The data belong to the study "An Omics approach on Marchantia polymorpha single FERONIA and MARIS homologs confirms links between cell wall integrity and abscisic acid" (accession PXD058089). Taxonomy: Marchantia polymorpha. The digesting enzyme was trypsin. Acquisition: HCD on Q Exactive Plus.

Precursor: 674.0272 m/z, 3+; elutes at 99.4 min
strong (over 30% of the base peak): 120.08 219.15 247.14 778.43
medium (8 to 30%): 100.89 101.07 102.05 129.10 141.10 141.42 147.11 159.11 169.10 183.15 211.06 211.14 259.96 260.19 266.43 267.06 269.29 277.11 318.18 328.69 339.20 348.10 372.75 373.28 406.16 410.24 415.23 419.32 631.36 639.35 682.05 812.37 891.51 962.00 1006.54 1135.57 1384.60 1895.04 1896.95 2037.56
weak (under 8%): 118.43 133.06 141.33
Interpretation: FVAPIQQTEDIFEEILK
Confidence in the match: 99%
Chemical formula: C94H146N20O29
Mass error: +1.6 ppm
Bonds covered: 11 of 16
Protein match: Glycosyltransferase (AXG93_3104s1150, A0A176WR83)
Protein positions: 187-203
Protein's organism: Marchantia polymorpha
Observed mass: 2019.060 Da
Stretches of unproven order: F1-V2, I5-T8
Annotated peaks: Q immonium (101.07); E immonium (102.05); F immonium (120.08); y1-H2O (129.10); int(AP-CO) (141.10); y1 (147.11); int(AP) (169.10); int(PI-CO) (183.15); int(PI) (211.14); a2 (219.15); b2 (247.14); y2 (260.19); int(FE) (277.11); b3 (318.18); int(PIQ) (339.20); y3 (373.28); int(FEE) (406.16); int(APIQ) (410.24); b4 (415.23); y5 (631.36); y6 (778.43); y7 (891.51); y8 (1006.54); y9 (1135.57)